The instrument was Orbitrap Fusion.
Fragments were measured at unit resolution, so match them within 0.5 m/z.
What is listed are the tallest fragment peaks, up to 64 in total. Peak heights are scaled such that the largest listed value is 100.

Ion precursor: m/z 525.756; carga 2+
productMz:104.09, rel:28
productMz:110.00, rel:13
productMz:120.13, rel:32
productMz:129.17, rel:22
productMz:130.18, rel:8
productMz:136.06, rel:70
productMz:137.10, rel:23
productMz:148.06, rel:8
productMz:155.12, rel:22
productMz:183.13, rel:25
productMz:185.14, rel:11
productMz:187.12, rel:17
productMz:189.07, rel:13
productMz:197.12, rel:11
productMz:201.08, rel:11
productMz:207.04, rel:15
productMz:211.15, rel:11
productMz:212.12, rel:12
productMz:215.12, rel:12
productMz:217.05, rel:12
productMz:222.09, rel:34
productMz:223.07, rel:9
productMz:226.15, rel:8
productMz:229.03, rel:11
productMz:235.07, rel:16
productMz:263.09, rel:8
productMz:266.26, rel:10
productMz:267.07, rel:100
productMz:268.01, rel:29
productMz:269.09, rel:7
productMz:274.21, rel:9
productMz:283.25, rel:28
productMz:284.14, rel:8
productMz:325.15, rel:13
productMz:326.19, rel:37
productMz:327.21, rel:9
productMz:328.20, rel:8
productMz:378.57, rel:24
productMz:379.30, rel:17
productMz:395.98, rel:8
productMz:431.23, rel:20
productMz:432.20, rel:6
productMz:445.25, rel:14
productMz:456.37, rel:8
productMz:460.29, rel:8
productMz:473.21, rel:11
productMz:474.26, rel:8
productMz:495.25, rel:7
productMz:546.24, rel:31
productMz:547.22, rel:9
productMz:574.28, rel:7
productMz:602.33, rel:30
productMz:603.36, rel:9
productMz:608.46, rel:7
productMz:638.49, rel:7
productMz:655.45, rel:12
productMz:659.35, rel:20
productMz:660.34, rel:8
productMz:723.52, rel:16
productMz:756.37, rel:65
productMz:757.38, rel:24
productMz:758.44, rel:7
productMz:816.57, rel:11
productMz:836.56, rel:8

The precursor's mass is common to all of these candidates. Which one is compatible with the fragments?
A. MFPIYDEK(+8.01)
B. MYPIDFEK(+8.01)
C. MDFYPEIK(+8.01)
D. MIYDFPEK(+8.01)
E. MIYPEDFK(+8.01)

Select B (MYPIDFEK(+8.01)). Matched b and y ions by option: 3 for A, 8 for B, 3 for C, 3 for D and 3 for E.

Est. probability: 99%
Explained peaks: 155.12 y1 | 284.14 y2 | 431.23 y3 | 546.24 y4 | 659.35 y5 | 756.37 y6 | 460.29 y7^2+ | 602.33 b5-H2O | 267.07 a2 | 120.13 imm F | 136.06 imm Y | 432.20 y3 isotope | 547.22 y4 isotope | 603.36 b5-H2O isotope | 660.34 y5 isotope | 757.38 y6 isotope